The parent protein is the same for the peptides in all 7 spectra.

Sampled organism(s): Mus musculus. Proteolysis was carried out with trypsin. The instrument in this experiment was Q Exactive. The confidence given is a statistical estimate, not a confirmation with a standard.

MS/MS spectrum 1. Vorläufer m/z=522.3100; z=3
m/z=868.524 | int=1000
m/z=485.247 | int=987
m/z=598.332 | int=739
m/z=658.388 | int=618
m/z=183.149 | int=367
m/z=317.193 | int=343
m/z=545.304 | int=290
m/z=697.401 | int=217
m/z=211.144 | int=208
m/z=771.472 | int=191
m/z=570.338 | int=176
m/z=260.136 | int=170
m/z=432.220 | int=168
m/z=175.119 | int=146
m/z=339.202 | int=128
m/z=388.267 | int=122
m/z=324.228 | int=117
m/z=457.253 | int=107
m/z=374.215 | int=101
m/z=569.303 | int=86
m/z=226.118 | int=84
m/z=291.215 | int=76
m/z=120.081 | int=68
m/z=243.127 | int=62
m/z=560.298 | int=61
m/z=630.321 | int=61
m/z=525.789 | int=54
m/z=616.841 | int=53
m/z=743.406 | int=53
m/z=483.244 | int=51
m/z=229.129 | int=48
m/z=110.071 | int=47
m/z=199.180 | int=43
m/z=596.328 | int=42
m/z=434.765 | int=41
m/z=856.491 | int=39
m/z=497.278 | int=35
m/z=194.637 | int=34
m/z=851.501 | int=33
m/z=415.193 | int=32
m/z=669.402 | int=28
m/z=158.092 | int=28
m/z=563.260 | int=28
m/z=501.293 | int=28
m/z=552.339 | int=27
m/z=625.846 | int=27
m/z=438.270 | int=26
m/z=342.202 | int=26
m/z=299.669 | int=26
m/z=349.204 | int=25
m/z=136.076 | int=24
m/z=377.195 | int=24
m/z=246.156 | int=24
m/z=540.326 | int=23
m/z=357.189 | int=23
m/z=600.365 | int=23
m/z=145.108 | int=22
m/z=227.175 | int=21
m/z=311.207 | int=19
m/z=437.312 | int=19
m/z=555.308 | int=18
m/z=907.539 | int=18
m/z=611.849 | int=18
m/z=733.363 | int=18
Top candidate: (itraq4)-DPQLVPILIDAAR
Conf.: 0.99
Peaks accounted for: 145.108 is whole tag; 158.092 is y1-NH3; 175.119 is y1; 183.149 is internal PI-CO; 199.180 is internal IL-CO; 211.144 is internal PI; 226.118 is internal PQ; 227.175 is internal IL; 229.129 is y2-NH3; 246.156 is y2; 260.136 is b1; 317.193 is y3; 324.228 is internal PIL; 339.202 is internal PQL; 342.202 is internal LID; 357.189 is b2; 415.193 is y4-NH3; 432.220 is y4; 434.765 is y8++; 437.312 is internal PILI; 438.270 is internal PQLV; 457.253 is a3; 485.247 is b3; 545.304 is y5; 552.339 is internal PILID; 570.338 is a4; 598.332 is b4; 658.388 is y6; 669.402 is a5; 697.401 is b5; 771.472 is y7; 851.501 is y8-NH3; 868.524 is y8; 907.539 is b7

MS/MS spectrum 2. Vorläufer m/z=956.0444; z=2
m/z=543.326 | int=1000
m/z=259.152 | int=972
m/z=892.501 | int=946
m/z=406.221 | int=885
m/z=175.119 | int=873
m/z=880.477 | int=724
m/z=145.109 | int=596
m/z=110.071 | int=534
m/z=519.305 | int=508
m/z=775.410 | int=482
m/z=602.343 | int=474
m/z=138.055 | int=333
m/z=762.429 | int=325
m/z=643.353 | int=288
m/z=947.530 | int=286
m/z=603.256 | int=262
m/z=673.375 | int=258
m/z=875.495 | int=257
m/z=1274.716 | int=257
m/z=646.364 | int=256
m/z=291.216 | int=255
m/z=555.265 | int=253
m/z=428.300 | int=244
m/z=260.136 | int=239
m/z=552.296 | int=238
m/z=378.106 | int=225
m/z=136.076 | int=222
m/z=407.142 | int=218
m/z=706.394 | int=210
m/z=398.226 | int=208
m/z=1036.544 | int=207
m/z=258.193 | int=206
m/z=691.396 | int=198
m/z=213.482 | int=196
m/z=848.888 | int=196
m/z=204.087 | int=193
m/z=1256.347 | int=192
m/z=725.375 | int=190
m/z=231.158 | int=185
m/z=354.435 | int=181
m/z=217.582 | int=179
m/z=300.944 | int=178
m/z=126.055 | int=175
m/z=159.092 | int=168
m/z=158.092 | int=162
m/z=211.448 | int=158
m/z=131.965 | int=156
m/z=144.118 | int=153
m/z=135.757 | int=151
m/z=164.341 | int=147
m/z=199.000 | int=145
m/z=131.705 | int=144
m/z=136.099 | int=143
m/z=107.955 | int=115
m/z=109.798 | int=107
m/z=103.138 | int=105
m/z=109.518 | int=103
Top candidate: (itraq4)-NFLTAAIRPHGIFGPR
Conf.: 0.99
Peaks accounted for: 110.071 is immonium H; 145.109 is whole tag; 158.092 is y1-NH3; 175.119 is y1; 231.158 is a1; 259.152 is b1; 406.221 is b2; 519.305 is b3; 552.296 is internal PHGIF; 602.343 is b4-H2O; 646.364 is y6; 673.375 is b5-H2O; 691.396 is b5; 762.429 is b6; 880.477 is y8; 947.530 is prec-NH3++; 1274.716 is y12-NH3

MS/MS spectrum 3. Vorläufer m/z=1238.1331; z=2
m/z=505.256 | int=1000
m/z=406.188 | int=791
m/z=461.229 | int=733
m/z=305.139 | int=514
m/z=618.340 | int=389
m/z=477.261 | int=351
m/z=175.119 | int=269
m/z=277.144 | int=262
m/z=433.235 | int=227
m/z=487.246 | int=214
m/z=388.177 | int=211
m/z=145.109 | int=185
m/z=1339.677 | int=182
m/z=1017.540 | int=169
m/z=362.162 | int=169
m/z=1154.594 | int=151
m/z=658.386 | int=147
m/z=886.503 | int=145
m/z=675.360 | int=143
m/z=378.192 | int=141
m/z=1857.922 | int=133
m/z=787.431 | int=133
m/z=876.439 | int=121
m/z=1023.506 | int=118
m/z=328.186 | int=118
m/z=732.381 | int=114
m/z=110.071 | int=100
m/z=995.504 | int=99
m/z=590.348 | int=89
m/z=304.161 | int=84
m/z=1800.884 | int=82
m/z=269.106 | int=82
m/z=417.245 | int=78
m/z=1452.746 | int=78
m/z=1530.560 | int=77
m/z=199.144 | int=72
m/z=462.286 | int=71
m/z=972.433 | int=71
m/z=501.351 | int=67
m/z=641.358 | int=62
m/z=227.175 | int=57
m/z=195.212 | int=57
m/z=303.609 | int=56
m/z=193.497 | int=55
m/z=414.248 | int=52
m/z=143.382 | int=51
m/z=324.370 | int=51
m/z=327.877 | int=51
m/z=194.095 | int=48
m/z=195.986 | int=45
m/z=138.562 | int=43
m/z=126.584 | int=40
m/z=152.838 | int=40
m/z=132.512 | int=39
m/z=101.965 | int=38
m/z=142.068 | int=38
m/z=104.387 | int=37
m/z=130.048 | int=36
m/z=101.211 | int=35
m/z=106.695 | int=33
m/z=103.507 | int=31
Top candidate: (itraq4)-C(cam)TVIGGSGFLGQHMVEQLLER
Conf.: 0.99
Peaks accounted for: 110.071 is immonium H; 145.109 is whole tag; 175.119 is y1; 227.175 is internal LL; 269.106 is internal HM; 277.144 is a1; 304.161 is y2; 305.139 is b1; 378.192 is a2; 388.177 is b2-H2O; 406.188 is b2; 417.245 is y3; 477.261 is a3; 487.246 is b3-H2O; 505.256 is b3; 590.348 is a4; 618.340 is b4; 641.358 is y5-NH3; 658.386 is y5; 675.360 is b5; 732.381 is b6; 787.431 is y6; 876.439 is b8; 886.503 is y7; 995.504 is a9; 1017.540 is y8; 1023.506 is b9; 1154.594 is y9; 1339.677 is y11; 1452.746 is y12; 1857.922 is y17

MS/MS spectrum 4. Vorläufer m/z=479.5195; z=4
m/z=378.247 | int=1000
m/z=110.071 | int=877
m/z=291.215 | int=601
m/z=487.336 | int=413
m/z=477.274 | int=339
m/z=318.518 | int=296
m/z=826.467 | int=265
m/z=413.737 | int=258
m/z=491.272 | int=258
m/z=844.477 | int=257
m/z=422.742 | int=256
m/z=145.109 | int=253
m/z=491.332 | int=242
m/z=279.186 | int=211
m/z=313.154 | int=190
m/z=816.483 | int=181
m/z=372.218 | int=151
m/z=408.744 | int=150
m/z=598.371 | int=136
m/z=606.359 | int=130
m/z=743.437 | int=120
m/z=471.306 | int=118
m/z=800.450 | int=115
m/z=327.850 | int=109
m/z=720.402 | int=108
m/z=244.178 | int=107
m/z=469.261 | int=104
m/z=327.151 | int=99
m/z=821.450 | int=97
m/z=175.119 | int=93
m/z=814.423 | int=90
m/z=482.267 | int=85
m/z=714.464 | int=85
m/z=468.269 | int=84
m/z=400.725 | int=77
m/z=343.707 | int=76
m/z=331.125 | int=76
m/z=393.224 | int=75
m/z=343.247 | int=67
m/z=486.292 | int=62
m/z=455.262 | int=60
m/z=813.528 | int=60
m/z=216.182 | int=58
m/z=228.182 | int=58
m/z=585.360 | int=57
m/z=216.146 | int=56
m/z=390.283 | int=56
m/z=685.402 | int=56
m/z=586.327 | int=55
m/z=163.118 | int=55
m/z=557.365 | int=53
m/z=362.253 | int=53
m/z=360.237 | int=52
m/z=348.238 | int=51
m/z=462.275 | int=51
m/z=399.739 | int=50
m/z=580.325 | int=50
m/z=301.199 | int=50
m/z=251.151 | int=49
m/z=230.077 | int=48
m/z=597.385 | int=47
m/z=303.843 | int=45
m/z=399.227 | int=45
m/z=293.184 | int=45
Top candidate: (itraq4)-RGQVTGTHLTNDISK(itraq4)
Conf.: 0.99
Peaks accounted for: 110.071 is immonium H; 145.109 is whole tag; 230.077 is internal ND; 251.151 is internal HL; 291.215 is y1; 293.184 is b4++; 327.850 is b8+++; 331.125 is internal TND; 343.707 is b5++; 360.237 is y2-H2O; 372.218 is b6++; 378.247 is y2; 399.227 is b10+++; 413.737 is b7-H2O++; 422.742 is b7++; 469.261 is b3-NH3; 482.267 is b8-H2O++; 486.292 is b3; 491.272 is b8++; 491.332 is y3; 557.365 is a4; 585.360 is b4; 606.359 is y4; 720.402 is y5; 816.483 is a7; 821.450 is y6; 826.467 is b7-H2O; 844.477 is b7

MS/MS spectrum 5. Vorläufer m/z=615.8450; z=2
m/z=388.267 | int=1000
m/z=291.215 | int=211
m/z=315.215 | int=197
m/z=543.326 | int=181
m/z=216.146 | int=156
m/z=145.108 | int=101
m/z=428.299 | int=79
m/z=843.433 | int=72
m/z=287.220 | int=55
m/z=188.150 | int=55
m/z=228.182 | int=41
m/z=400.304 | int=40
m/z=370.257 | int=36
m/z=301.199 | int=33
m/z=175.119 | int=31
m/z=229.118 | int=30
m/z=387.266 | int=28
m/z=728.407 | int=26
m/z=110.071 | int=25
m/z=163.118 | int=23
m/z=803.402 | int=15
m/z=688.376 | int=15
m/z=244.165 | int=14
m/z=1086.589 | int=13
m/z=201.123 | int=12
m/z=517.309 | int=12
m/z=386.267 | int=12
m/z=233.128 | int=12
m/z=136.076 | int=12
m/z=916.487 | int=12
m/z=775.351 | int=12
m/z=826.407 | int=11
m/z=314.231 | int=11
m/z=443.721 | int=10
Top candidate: (itraq4)-AVLDANDPK(itraq4)
Conf.: 0.90
Peaks accounted for: 145.108 is whole tag; 188.150 is a1; 201.123 is internal LD-CO; 216.146 is b1; 229.118 is internal LD; 287.220 is a2; 291.215 is y1; 315.215 is b2; 370.257 is y2-H2O; 388.267 is y2; 400.304 is a3; 428.299 is b3; 543.326 is b4; 688.376 is y5; 728.407 is b6; 803.402 is y6; 826.407 is b7-NH3; 843.433 is b7; 916.487 is y7

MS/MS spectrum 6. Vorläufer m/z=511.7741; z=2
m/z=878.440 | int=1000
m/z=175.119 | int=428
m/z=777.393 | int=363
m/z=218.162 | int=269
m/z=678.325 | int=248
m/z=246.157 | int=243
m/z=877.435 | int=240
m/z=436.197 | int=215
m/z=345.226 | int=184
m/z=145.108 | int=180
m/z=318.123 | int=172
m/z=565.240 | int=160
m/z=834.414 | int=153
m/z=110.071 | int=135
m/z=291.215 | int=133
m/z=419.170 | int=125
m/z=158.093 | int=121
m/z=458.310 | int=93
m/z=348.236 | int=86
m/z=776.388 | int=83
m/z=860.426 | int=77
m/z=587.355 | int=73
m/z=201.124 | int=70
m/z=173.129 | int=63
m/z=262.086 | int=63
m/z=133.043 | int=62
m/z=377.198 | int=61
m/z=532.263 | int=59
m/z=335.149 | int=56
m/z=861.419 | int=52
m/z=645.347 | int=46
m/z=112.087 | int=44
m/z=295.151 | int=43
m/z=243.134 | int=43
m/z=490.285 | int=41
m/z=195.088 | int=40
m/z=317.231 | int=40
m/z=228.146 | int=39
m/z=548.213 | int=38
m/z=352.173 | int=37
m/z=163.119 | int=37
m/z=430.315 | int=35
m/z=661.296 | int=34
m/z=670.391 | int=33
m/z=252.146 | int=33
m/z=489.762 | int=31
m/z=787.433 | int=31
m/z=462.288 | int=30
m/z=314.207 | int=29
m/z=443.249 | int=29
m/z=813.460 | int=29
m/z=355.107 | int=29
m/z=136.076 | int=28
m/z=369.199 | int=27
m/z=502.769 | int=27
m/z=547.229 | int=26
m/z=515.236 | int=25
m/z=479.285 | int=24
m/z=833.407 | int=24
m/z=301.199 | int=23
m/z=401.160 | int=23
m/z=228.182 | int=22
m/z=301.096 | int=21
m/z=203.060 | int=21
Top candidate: (itraq4)-TVIETC(cam)R
Conf.: 0.99
Peaks accounted for: 112.087 is immonium R-NH3; 133.043 is immonium C(cam); 145.108 is whole tag; 158.093 is y1-NH3; 175.119 is y1; 218.162 is a1; 243.134 is internal IE; 246.157 is b1; 262.086 is internal TC(cam); 317.231 is a2; 318.123 is y2-NH3; 335.149 is y2; 345.226 is b2; 419.170 is y3-NH3; 430.315 is a3; 436.197 is y3; 443.249 is internal VIET; 458.310 is b3; 502.769 is prec-H2O++; 547.229 is y4-H2O; 548.213 is y4-NH3; 565.240 is y4; 587.355 is b4; 661.296 is y5-NH3; 670.391 is b5-H2O; 678.325 is y5; 777.393 is y6

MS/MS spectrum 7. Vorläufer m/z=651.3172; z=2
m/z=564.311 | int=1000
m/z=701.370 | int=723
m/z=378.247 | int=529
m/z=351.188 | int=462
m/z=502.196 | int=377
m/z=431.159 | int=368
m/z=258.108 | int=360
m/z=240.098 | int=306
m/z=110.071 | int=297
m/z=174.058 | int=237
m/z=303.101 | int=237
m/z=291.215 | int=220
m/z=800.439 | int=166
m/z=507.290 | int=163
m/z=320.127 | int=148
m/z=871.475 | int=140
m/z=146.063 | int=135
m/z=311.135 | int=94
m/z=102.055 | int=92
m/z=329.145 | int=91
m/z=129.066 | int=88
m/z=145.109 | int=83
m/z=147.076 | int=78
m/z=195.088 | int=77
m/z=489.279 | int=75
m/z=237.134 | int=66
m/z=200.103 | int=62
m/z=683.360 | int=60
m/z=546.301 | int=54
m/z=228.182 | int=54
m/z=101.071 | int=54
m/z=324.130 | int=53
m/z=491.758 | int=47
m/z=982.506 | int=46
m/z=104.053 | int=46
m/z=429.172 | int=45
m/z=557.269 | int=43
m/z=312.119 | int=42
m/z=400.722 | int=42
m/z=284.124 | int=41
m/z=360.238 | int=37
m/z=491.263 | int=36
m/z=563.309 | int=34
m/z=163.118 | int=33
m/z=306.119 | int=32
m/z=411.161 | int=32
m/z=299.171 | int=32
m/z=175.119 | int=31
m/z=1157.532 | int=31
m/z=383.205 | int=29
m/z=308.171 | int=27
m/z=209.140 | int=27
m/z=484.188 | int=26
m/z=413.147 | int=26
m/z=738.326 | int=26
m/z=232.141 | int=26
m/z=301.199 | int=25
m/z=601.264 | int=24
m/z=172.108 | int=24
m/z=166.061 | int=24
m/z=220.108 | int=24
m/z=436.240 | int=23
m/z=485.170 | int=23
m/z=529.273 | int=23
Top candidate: (ac)-MEQAVHGESK(itraq4)
Conf.: 0.99
Peaks accounted for: 101.071 is immonium Q; 102.055 is immonium E; 104.053 is immonium M; 110.071 is immonium H; 145.109 is whole tag; 146.063 is a1; 172.108 is internal QA-CO; 174.058 is b1; 195.088 is internal HG; 200.103 is internal QA; 209.140 is internal VH-CO; 237.134 is internal VH; 240.098 is internal EQ-H2O; 258.108 is internal EQ; 291.215 is y1; 299.171 is internal QAV; 303.101 is b2; 306.119 is internal HGE-H2O; 308.171 is internal AVH; 311.135 is internal EQA-H2O; 324.130 is internal HGE; 329.145 is internal EQA; 351.188 is y5++; 360.238 is y2-H2O; 378.247 is y2; 400.722 is y6++; 411.161 is internal HGES; 413.147 is b3-H2O; 431.159 is b3; 436.240 is y7++; 484.188 is b4-H2O; 485.170 is b4-NH3; 489.279 is y3-H2O; 491.263 is y8-H2O++; 491.758 is y8-NH3++; 502.196 is b4; 507.290 is y3; 546.301 is y4-H2O; 564.311 is y4; 601.264 is b5; 683.360 is y5-H2O; 701.370 is y5; 738.326 is b6; 800.439 is y6; 871.475 is y7; 982.506 is y8-NH3

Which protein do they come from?
Sterol-4-alpha-carboxylate 3-dehydrogenase, decarboxylating (Nsdhl, Q9R1J0).

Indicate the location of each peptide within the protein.
MEQAVHGESK (1-10), RGQVTGTHLTNDISK (11-25), CTVIGGSGFLGQHMVEQLLER (29-49), TVIETCR (116-122), AVLDANDPK (171-179), NFLTAAIRPHGIFGPR (181-196), DPQLVPILIDAAR (197-209).

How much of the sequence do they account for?
91 of 362 amino acid residues (25%).